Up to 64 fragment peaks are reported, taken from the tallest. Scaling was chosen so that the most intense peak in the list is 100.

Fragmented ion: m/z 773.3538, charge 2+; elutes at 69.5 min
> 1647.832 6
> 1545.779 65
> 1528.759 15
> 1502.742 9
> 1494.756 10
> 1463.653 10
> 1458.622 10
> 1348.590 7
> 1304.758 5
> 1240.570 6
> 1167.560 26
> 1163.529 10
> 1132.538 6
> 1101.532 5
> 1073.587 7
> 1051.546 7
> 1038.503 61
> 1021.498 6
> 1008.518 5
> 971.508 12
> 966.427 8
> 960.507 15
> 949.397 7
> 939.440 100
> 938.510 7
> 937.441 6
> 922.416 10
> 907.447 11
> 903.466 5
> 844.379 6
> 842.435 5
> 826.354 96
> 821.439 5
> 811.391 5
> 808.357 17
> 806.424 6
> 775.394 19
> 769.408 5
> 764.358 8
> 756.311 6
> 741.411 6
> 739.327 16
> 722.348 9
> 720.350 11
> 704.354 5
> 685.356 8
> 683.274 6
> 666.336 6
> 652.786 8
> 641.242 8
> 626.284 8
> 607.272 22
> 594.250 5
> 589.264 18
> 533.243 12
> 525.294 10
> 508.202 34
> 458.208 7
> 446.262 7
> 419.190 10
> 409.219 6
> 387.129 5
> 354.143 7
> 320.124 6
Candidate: STW[+3.9949]EVISNSEDFK
Conf.: 0.40
Peak assignments:
939.440: y8
826.354: y7
1038.503: y9
508.202: b4
1167.560: y10
607.272: b5
589.264: b5-H2O
808.357: y7-H2O
739.327: y6
720.350: b6
922.416: y8-NH3
419.190: internal W[+3.9949]EV
764.358: precursor-H2O^2
1021.498: y9-NH3
320.124: internal W[+3.9949]E

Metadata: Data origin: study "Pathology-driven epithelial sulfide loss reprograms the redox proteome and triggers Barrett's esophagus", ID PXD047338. Sample species: Homo sapiens. Sample conditions: material: esophageal biopsy. For digestion, trypsin was used. Measured on timsTOF Pro 2.